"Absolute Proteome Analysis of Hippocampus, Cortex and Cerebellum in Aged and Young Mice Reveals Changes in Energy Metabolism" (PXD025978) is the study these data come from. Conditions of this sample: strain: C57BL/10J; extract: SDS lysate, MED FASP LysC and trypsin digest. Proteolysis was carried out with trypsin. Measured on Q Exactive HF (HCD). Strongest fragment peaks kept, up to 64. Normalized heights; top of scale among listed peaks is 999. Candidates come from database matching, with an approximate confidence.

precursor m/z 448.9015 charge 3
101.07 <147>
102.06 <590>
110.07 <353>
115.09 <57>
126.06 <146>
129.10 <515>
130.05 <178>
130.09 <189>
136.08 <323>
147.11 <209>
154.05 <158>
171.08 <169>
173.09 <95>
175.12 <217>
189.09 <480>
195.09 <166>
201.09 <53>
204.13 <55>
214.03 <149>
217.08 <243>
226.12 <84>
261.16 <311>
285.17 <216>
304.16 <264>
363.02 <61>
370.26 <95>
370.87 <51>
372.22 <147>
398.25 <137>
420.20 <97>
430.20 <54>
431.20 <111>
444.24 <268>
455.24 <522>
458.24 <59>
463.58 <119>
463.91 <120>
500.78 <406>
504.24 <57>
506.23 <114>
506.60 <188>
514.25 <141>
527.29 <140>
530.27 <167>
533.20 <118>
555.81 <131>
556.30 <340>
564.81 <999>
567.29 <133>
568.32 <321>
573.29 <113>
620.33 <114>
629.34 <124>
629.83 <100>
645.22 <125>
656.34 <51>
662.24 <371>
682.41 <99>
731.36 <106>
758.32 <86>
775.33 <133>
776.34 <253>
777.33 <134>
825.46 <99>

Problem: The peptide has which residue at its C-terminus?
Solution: That is arginine (R).

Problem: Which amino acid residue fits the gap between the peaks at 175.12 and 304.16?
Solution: The two peaks differ by 129.04; this matches glutamate (E), residue mass 129.04.

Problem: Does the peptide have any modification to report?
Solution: No, none.

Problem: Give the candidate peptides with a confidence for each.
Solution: SEQIRVQAEER
P(correct): 99%

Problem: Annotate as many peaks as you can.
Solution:
y1: 175.12
y2: 304.16
y4: 504.24
y6: 731.36
y7^2+: 444.24
y8^2+: 500.78
y9^2+: 564.81
b2: 217.08
y9-H2O^2+: 555.81
y9-NH3^2+: 556.30
y10-H2O^2+: 620.33
a2: 189.09
QIR internal: 398.25
EQIR internal: 527.29
imm Q: 101.07
imm E: 102.06
Apparently also in the isolation window: KGDECELLGHNK (3+, m/z 448.22): y1 147.11, y2 261.16, y4 455.24, b5 533.20, y5 568.32, b6 662.24, b7 775.33